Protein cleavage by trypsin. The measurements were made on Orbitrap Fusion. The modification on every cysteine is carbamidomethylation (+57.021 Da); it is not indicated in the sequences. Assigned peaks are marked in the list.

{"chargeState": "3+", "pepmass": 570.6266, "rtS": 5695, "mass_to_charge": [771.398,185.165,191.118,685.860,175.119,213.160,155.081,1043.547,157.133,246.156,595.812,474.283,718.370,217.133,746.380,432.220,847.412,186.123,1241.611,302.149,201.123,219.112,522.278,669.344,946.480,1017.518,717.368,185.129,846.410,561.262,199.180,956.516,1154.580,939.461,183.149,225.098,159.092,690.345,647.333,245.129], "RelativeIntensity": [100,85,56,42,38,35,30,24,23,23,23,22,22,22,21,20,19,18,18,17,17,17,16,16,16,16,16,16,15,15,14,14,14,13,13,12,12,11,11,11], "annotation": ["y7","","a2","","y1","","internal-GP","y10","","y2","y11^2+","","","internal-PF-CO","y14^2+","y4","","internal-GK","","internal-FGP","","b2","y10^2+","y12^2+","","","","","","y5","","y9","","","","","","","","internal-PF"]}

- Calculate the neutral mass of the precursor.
  Using (m/z − 1.00728) × 3, the mass is 1708.858 Da.

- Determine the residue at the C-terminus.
  The residue is arginine (R).

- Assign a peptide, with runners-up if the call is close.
  AFGPFFSGKPLEGEAR
Est. probability: 99%
Alternatives: none close

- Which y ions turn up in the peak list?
  y1, y2, y4, y5, y7, y9, y10, y11, y12 and y14.